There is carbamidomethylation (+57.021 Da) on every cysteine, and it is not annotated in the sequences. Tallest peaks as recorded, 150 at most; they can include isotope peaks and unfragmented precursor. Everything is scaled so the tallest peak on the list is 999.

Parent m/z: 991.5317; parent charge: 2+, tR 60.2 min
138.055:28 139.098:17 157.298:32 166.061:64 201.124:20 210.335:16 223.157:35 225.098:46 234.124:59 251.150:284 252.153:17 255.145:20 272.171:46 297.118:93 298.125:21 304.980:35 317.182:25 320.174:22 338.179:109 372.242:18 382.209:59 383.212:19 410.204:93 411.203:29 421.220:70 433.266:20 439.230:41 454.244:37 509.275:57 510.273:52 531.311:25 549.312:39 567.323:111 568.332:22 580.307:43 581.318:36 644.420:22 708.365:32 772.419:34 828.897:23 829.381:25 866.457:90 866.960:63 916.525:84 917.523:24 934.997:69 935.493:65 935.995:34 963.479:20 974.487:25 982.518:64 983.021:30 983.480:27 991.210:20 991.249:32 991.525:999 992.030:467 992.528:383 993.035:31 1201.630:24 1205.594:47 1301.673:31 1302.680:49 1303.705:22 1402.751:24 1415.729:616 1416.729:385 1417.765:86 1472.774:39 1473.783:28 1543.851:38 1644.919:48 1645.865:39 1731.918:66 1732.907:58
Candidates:
  IHSTKPICEPISFTVPR [0.99]
Mods: only the fixed ones
Molecular formula: C89H144N24O25S
Precursor error: +1.7 ppm
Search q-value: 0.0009
Neutral mass: 1981.049 Da
Residues whose order the peaks leave open: P6-I7, C8-E9, P10-V15, P16-R17
Peak identities:
| m/z | ion |
|---|---|
| 272.171 | y2 |
| 916.525 | y8 |
| 1205.594 | y10 |
| 1415.729 | y12 |
| 708.365 | y12^2 |
| 772.419 | y13^2 |
| 1731.918 | y15 |
| 866.457 | y15^2 |
| 934.997 | y16^2 |
| 251.150 | b2 |
| 338.179 | b3 |
| 439.230 | b4 |
| 567.323 | b5 |
| 255.145 | y2-17 |
| 320.174 | b3-18 |
| 421.220 | b4-18 |
| 549.312 | b5-18 |
| 223.157 | a2 |
| 982.518 | p-18^2 |
| 991.525 | p^2 |
| 201.124 | int IS |
| 225.098 | int HS |
| 317.182 | int STK |
| 454.244 | int HSTK |
| 252.153 | b2 M+1 |
| 568.332 | b5 M+1 |
| 866.960 | y15^2 M+1 |
| 917.523 | y8 M+1 |
| 935.493 | y16^2 M+1 |
| 935.995 | y16^2 M+2 |
| 983.021 | p-18^2 M+1 |
| 992.030 | p^2 M+1 |
| 992.528 | p^2 M+2 |
| 993.035 | p^2 M+3 |
| 1416.729 | y12 M+1 |
| 1732.907 | y15 M+1 |

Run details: Proteins were cut into peptides with trypsin. The spectra come from Q Exactive HF-X, and fragmentation was by HCD.